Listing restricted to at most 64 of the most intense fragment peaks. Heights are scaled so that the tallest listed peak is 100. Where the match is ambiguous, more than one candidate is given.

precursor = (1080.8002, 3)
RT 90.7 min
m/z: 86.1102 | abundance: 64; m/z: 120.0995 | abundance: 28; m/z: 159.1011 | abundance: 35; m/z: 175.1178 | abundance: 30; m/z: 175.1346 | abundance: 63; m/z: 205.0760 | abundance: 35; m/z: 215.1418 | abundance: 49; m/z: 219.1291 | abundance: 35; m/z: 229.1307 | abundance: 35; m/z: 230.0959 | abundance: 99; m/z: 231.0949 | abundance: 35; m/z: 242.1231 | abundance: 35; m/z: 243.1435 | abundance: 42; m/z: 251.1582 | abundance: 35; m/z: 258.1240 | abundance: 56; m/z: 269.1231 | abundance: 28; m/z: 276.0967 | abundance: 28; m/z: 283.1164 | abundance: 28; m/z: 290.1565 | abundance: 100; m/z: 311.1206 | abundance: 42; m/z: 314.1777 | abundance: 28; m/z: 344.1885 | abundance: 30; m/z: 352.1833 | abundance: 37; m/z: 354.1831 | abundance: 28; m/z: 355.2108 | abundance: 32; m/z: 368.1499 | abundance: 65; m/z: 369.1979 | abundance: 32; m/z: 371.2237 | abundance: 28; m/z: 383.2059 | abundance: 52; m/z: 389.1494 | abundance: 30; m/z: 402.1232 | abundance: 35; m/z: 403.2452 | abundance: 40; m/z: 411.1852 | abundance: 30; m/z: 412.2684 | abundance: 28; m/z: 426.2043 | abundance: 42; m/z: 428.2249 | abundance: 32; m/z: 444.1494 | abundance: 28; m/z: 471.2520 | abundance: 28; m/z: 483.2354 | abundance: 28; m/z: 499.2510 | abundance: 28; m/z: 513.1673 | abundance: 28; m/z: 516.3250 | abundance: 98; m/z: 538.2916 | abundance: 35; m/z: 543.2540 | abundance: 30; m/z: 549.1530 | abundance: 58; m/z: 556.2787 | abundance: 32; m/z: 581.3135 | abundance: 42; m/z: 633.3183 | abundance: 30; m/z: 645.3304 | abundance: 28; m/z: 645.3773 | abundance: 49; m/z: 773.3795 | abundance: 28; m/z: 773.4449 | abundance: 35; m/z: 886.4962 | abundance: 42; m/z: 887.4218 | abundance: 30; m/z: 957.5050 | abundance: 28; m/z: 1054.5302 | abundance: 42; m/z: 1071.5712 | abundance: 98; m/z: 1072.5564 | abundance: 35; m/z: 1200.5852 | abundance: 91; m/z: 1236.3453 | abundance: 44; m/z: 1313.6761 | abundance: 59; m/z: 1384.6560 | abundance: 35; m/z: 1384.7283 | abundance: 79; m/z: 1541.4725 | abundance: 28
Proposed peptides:
#1 YM(ox)GAC(cam)DGC(cam)M(ox)SATTGTLFAIENALQELLDR (confidence 0.90)
Intensity explained: 36%
Bond coverage: 13 of 28
Precursor neutral mass: 3239.379 Da
Order taken from the database: Y1-A11, T12-F17
Explained peaks: y1 at 175.1178 | internal M(ox)GA at 276.0967 | a2 at 283.1164 | y2 at 290.1565 | y5-H2O++ at 314.1777 | y3 at 403.2452 | y4 at 516.3250 | y5 at 645.3773 | y6 at 773.4449 | y7 at 886.4962 | y8 at 957.5050 | y9-NH3 at 1054.5302 | y9 at 1071.5712 | y9 13C at 1072.5564 | y10 at 1200.5852 | b11 at 1236.3453 | y11 at 1313.6761 | y12 at 1384.7283

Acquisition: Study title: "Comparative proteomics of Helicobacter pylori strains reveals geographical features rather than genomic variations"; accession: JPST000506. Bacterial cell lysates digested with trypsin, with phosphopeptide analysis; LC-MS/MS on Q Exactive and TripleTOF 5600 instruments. The sample: organism: Helicobacter pylori. The sample was digested using trypsin.